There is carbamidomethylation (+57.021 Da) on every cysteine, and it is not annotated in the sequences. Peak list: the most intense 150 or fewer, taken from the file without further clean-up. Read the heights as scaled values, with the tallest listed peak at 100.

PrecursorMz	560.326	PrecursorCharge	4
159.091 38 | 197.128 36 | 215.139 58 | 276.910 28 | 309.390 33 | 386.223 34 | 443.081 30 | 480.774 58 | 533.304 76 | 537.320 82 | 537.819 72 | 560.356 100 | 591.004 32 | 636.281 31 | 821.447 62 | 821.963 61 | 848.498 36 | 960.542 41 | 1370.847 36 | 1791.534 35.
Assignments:
- y5+, 533.304
- y9+, 960.542
- y9++, 480.774
- y10++ +L, 537.320
- y15++, 821.447
- a2+, 215.139
- immonium W, 159.091
- y10++ isotope, 537.819
Best candidate: EILLKGPDWILGEIKTSGLR - 0.60

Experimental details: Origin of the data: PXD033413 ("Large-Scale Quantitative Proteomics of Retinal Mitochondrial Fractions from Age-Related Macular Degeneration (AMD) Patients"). The sample derives from Homo sapiens. Sample details: material: retinal pigment epithelium, organelle-enriched fraction; clinical group: no AMD (Minnesota Grading System stage 1). Peptides were produced with trypsin as the protease. For these measurements the instrument was Orbitrap Fusion Lumos.